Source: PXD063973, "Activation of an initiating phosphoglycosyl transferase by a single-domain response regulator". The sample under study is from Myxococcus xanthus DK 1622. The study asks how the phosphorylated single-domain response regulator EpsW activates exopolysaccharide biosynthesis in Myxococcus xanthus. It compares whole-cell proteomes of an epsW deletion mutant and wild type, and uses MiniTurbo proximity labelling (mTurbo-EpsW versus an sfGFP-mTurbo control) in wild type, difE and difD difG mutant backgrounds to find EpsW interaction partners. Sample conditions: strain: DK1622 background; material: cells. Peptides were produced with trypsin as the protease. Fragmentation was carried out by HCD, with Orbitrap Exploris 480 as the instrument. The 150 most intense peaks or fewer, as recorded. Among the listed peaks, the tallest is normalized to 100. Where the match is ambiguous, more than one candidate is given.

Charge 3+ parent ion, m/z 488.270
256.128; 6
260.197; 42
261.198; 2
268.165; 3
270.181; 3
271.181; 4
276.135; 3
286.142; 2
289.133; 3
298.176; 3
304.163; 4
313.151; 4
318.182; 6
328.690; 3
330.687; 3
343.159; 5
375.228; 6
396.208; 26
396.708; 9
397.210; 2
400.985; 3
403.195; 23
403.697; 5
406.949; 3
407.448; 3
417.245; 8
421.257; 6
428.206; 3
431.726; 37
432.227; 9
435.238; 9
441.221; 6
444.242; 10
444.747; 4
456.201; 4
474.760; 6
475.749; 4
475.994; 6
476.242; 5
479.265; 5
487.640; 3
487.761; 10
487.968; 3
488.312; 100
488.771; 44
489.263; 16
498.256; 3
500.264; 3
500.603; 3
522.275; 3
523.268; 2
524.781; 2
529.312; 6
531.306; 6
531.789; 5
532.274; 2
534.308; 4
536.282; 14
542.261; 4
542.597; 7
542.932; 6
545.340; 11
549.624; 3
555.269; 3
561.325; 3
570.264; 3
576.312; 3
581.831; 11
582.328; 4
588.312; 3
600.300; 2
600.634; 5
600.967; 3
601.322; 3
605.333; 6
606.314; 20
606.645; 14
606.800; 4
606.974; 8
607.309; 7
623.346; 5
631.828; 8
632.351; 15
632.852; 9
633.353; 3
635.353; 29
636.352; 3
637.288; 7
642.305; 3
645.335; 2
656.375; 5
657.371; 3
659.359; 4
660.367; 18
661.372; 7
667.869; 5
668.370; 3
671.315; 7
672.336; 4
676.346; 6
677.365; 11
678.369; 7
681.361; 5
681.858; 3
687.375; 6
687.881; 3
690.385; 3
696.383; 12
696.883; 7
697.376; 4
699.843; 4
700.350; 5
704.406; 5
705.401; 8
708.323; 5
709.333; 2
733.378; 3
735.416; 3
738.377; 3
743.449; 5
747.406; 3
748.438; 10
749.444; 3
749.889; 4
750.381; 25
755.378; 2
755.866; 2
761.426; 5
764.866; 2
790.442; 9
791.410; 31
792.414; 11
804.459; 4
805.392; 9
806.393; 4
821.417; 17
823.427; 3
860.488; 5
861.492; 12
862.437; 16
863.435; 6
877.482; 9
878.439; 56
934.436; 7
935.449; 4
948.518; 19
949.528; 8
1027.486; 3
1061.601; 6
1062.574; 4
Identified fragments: 435.238 -> y3 +C[Carbamidomethyl]KK; 534.308 -> y4 +V; 635.353 -> y5 +T; 318.182 -> y5++; 748.438 -> y6 +L; 877.482 -> y7 +E; 948.518 -> y8 +A; 474.760 -> y8++; 1061.601 -> y9 +L; 531.306 -> y9++; 581.831 -> y10++ +T; 632.351 -> y11++ +T; 667.869 -> y12++ +A; 696.383 -> y13++ +G; 623.346 -> y11-H2O++; 659.359 -> y12-NH3++; 687.375 -> y13-H2O++; 582.328 -> y10++ isotope; 632.852 -> y11++ isotope; 633.353 -> y11++ 2nd isotope; 636.352 -> y5 isotope; 668.370 -> y12++ isotope; 687.881 -> y13-H2O++ isotope; 696.883 -> y13++ isotope; 749.444 -> y6 isotope; 949.528 -> y8 isotope
First choice: AGATTLAELTVC[Carbamidomethyl]KK 99%
Chemical formula: C62H111N17O21S
Theoretical neutral mass: 1461.7861 Da
Explained intensity: 17%
Measured neutral mass: 1461.788 Da
Order taken from the database: C12-K14
Probable co-eluting peptide: VGADVDFVR, charge 2, m/z 489.26; its peaks: 343.159 -> b4; 421.257 -> y3; 536.282 -> y4; 750.381 -> y6; 821.417 -> y7; 878.439 -> y8